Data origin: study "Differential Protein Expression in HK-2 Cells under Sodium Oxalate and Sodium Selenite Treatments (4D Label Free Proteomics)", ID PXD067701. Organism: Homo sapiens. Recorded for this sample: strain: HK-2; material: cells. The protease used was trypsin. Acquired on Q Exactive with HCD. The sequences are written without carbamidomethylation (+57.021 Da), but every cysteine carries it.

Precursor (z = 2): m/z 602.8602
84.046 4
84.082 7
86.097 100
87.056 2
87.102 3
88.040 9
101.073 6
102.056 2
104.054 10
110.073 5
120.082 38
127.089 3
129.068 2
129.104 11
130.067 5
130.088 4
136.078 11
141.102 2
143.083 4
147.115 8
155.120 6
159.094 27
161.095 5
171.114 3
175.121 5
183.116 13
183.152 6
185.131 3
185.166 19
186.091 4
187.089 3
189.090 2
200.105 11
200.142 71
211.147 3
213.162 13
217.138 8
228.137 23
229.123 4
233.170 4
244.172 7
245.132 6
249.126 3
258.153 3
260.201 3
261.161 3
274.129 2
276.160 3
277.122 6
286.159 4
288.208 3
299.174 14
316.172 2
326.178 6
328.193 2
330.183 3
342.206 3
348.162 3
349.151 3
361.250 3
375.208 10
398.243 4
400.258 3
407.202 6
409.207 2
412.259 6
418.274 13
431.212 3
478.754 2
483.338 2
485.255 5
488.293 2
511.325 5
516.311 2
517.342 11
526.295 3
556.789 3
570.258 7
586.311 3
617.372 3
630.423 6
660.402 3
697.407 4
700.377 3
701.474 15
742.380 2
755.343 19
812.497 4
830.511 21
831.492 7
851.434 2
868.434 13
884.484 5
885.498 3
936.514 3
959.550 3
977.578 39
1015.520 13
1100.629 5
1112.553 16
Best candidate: NLFEALVGTLK
Assignment confidence: secure
Alternative assignments: none close
PTMs: none | Molecular formula: C56H93N13O16 | Intensity explained: 53% | Protein's organism: Homo sapiens | Termini: one end was not made by the enzyme | Order not fixed by the main ion series: N1-L2, E4-A5
Labelled peaks:
- immonium E-H2O, 84.05
- immonium K-NH3, 84.08
- immonium L/I, 86.10
- a_1, 87.06
- immonium L/I isotope, 87.10
- immonium E, 102.06
- immonium F, 120.08
- y_1-H2O, 129.10
- y_1-NH3, 130.09
- y_1, 147.12
- internal AL, 185.13
- internal LV-CO, 185.17
- a_2, 200.14
- internal LV, 213.16
- b_2, 228.14
- internal LF-CO, 233.17
- internal FE-CO, 249.13
- y_2, 260.20
- internal LF, 261.16
- internal FE, 277.12
- internal FEA, 348.16
- y_3, 361.25
- b_3, 375.21
- y_4-H2O, 400.26
- y_4, 418.27
- y_5, 517.34
- y_6, 630.42
- y_8-H2O, 812.50
- y_8, 830.51
- y_9, 977.58